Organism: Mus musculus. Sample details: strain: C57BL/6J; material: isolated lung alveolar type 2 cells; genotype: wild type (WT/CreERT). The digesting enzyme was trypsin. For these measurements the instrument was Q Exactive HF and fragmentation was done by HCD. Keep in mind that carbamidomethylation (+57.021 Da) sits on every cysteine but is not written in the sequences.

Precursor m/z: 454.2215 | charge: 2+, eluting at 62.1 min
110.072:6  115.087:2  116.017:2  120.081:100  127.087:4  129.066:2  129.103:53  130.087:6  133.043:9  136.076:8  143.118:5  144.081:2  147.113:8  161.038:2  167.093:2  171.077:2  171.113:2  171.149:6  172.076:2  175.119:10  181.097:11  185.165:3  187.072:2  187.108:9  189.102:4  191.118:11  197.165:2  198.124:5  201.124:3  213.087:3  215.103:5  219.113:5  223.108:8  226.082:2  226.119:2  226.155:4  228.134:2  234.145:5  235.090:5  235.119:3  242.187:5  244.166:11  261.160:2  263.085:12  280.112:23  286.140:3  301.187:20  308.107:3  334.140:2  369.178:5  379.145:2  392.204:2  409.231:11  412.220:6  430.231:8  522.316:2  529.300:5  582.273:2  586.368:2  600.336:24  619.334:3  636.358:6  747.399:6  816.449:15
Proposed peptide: CFAVEGPK, 99%
PTMs: only the fixed ones
Elemental formula: C40H62N10O12S
Theoretical neutral mass: 906.4269 Da
Share of listed intensity explained: 62%
Cleavages seen: 7 of 7
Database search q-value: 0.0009
Protein's organism: Bos taurus
Precursor neutral mass: 906.428 Da
Peptide ends: one end was not made by the enzyme
Order not fixed by the main ion series: none
Ions assigned: 120.081: immonium F; 129.103: y1-H2O; 130.087: y1-NH3; 133.043: a1; 143.118: int(AV-CO); 147.113: y1; 171.113: int(AV); 187.072: int(EG); 191.118: int(FA-CO); 219.113: int(FA); 226.155: y2-H2O; 244.166: y2; 280.112: a2; 286.140: int(VEG); 301.187: y3; 308.107: b2; 379.145: b3; 412.220: y4-H2O; 430.231: y4; 529.300: y5; 600.336: y6; 747.399: y7